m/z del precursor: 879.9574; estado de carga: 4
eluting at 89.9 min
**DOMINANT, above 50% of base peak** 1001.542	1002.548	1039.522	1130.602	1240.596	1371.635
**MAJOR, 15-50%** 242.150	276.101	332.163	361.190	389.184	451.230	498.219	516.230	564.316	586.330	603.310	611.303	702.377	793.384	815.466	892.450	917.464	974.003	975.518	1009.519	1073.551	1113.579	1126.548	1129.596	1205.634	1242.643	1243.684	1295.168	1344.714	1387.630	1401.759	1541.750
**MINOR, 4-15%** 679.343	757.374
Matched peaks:
m/z 332.163: b3
m/z 1009.519: y17 2+
m/z 1073.551: y18 2+
m/z 1205.634: b22-NH3 2+
m/z 975.518: y8
m/z 974.003: y16 2+
m/z 917.464: y15 2+
Possible identities: {"M[+15.9949]ALIQLGSVEEAIQALIELHNHDLGENHHLR": "uncertain"}
Observed mass: 3515.800 Da

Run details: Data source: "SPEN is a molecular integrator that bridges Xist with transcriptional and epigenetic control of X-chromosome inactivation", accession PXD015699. Sample origin: Mus musculus. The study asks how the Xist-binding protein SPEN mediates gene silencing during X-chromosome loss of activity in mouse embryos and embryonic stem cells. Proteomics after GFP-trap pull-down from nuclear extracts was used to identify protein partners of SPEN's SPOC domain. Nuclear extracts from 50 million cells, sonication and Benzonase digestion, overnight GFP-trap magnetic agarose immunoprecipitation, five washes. Sample details: material: nuclear extract; extract: GFP-trap immunoprecipitate. Proteins were cut into peptides with trypsin. Data were collected with HCD fragmentation on Q Exactive HF-X.